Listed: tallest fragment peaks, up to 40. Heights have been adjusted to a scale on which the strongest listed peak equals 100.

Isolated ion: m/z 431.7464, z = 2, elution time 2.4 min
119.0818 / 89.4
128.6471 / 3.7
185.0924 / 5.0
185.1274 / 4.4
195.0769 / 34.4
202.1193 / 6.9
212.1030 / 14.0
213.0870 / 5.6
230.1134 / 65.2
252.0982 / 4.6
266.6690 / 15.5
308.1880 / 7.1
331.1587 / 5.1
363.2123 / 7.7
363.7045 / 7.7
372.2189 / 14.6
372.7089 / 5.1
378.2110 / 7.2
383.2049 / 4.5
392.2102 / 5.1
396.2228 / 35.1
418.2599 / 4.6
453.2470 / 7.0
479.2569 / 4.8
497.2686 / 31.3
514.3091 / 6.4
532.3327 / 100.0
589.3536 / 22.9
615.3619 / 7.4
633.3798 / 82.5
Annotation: none made
Candidate peptides: unknown
Observed mass: 861.478 Da

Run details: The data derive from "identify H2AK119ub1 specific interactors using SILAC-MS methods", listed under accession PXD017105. The material is from Homo sapiens. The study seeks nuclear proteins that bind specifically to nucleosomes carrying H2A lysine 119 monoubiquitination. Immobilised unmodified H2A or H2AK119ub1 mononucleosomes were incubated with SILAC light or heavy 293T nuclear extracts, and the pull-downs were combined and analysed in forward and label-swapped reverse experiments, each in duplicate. The sample: strain: HEK293T; material: nuclear extract pull-down; extract: mononucleosome pull-down, in-gel digest; bait: H2AK119ub1 mononucleosome and unmodified H2A mononucleosome mixed. The protease here was trypsin. Acquisition details: instrument Q Exactive, fragmentation HCD.